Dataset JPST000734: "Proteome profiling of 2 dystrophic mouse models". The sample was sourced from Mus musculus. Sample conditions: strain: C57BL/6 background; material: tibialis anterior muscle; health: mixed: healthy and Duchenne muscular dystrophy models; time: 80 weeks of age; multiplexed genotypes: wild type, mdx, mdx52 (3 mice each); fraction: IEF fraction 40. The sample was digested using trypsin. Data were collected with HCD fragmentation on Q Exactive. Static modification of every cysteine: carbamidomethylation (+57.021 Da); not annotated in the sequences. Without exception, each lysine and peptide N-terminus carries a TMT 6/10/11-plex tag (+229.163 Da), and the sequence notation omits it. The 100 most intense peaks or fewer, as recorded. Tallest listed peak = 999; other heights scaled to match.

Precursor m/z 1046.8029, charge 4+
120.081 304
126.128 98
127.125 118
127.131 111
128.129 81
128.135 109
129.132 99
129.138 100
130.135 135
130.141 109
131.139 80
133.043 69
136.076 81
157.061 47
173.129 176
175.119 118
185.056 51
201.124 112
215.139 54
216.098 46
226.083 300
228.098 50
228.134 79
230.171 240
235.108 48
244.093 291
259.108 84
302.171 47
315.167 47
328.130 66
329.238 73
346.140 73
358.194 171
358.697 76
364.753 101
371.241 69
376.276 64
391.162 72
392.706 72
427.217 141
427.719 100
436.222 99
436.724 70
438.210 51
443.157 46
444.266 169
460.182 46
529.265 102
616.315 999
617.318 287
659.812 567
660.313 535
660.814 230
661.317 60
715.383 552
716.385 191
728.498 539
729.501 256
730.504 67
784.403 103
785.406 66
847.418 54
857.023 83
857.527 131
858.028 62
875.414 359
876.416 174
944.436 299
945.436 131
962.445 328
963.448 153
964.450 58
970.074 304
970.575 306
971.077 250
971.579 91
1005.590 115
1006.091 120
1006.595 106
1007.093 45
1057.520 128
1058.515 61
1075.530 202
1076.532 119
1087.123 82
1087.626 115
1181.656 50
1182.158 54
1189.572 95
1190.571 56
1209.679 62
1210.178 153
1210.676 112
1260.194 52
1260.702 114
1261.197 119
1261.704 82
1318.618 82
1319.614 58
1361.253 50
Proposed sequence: VDGDVCSLNEFSITGSTYAPEGEVLKNDKPVR
P(correct): 0.99
Formula: C174[13C]12H298N43[15N]3O60S
Precursor error: +2.6 ppm
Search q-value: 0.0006
Source protein: Sarcoplasmic/endoplasmic reticulum calcium ATPase 1 (Atp2a1, Q8R429)
Observed mass: 4183.182 Da
Residues whose order the peaks leave open: G3-D4, F11-I13, G15-T17, P20-E21, G22-D28, P30-V31
What each peak is: 120.081 [imm F]; 126.128 [reporter]; 127.125 [reporter]; 127.131 [reporter]; 128.129 [reporter]; 128.135 [reporter]; 129.132 [reporter]; 129.138 [reporter]; 130.135 [reporter]; 130.141 [reporter]; 131.139 [reporter]; 133.043 [imm C(cam)]; 136.076 [imm Y]; 173.129 [internal-SL-CO]; 175.119 [y1]; 201.124 [internal-SL]; 215.139 [internal-IT]; 216.098 [internal-NE-CO]; 226.083 [internal-NE-H2O]; 228.134 [internal-LN]; 230.171 [whole tag]; 235.108 [internal-FS]; 244.093 [internal-NE]; 302.171 [internal-SIT]; 315.167 [internal-SLN]; 329.238 [b1]; 364.753 [y4²⁺]; 371.241 [y3]; 391.162 [internal-NEF]; 444.266 [b2]; 616.315 [b4]; 617.318 [b4 iso1]; 715.383 [b5]; 716.385 [b5 iso1]; 728.498 [y4]; 729.501 [y4 iso1]; 730.504 [y4 iso2]; 847.418 [a6]; 857.023 [y11²⁺]; 857.527 [y11²⁺ iso1]; 858.028 [y11²⁺ iso2]; 875.414 [b6]; 876.416 [b6 iso1]; 944.436 [b7-H2O]; 945.436 [b7-H2O iso1]; 962.445 [b7]; 963.448 [b7 iso1]; 964.450 [b7 iso2]; 970.074 [y13²⁺]; 970.575 [y13²⁺ iso1]; 971.077 [y13²⁺ iso2]; 971.579 [y13²⁺ iso3]; 1005.590 [y14²⁺]; 1006.091 [y14²⁺ iso1]; 1006.595 [y14²⁺ iso2]; 1007.093 [y14²⁺ iso3]; 1057.520 [b8-H2O]; 1058.515 [b8-H2O iso1]; 1075.530 [b8]; 1076.532 [b8 iso1]; 1087.123 [y15²⁺]; 1087.626 [y15²⁺ iso1]; 1189.572 [b9]; 1190.571 [b9 iso1]; 1209.679 [y18²⁺]; 1210.178 [y18²⁺ iso1]; 1210.676 [y18²⁺ iso2]; 1260.194 [y19²⁺]; 1260.702 [y19²⁺ iso1]; 1261.197 [y19²⁺ iso2]; 1261.704 [y19²⁺ iso3]; 1318.618 [b10]; 1319.614 [b10 iso1]